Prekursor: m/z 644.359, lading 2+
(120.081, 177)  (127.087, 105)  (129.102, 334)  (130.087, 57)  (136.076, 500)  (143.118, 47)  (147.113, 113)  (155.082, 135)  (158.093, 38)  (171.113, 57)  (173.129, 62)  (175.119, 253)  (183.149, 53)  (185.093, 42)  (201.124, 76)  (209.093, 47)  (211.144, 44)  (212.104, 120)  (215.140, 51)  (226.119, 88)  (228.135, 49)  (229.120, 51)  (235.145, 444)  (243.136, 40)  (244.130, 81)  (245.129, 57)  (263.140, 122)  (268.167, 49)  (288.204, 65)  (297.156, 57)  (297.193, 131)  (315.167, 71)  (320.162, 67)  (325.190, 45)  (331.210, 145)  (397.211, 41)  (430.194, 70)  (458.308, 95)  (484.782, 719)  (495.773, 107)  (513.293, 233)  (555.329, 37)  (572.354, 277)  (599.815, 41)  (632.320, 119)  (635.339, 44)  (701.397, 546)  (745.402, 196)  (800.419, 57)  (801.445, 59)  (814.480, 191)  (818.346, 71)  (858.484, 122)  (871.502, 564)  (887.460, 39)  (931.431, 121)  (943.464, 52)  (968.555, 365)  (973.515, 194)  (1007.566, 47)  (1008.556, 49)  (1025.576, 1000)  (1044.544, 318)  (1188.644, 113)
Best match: VYGPGLENGLLR
Assignment confidence: confident
Alternative assignments: nothing close
Mods: none; Elemental formula: C58H94N16O17; Theoretical neutral mass: 1286.6983 Da; Explained intensity: 66%; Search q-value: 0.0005; Neutral mass: 1286.703 Da
Ion assignments:
m/z 127.087: internal GP-CO
m/z 136.076: Y immonium
m/z 143.118: internal GL-CO
m/z 155.082: internal GP
m/z 158.093: y1-NH3
m/z 171.113: internal GL
m/z 175.119: y1
m/z 212.104: internal GPG
m/z 215.140: internal LE-CO
m/z 235.145: a2
m/z 243.136: internal LE
m/z 245.129: b2-H2O
m/z 263.140: b2
m/z 268.167: internal PGL
m/z 288.204: y2
m/z 320.162: b3
m/z 325.190: internal GPGL
m/z 397.211: internal PGLE
m/z 458.308: y4
m/z 484.782: y9 2+
m/z 513.293: y10 2+
m/z 555.329: y5-NH3
m/z 572.354: y5
m/z 701.397: y6
m/z 814.480: y7
m/z 871.502: y8
m/z 968.555: y9
m/z 1007.566: y10-H2O
m/z 1008.556: y10-NH3
m/z 1025.576: y10
m/z 1188.644: y11

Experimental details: Sample conditions: organism: Pseudodiploria clivosa; material: coral nubbin (tissue with skeleton). The protease used was trypsin. The spectra were recorded on Orbitrap Fusion Lumos.